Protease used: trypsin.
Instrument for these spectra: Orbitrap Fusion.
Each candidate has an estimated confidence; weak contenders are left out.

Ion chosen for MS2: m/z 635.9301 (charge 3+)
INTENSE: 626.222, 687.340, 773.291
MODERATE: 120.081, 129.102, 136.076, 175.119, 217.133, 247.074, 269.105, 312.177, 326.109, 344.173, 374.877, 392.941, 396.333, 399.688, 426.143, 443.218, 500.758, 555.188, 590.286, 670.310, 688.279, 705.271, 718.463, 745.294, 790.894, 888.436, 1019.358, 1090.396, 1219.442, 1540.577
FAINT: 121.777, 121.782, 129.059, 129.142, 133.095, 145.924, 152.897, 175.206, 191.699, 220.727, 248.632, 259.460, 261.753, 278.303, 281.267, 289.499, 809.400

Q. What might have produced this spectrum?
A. (ac)-MDHEAFMDAEPFMHR (confidence 99%)

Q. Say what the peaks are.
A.
imm(F) 120.081
y1 175.119
MD internal 247.074
MH internal 269.105
y2 312.177
y5 2+ 344.173
y6-H2O 2+ 399.688
b3 426.143
y3 443.218
b4 555.188
y4 590.286
b5 626.222
y5-NH3 670.310
y5 687.340
a6 745.294
b6 773.291
b8 1019.358
b9 1090.396
b10 1219.442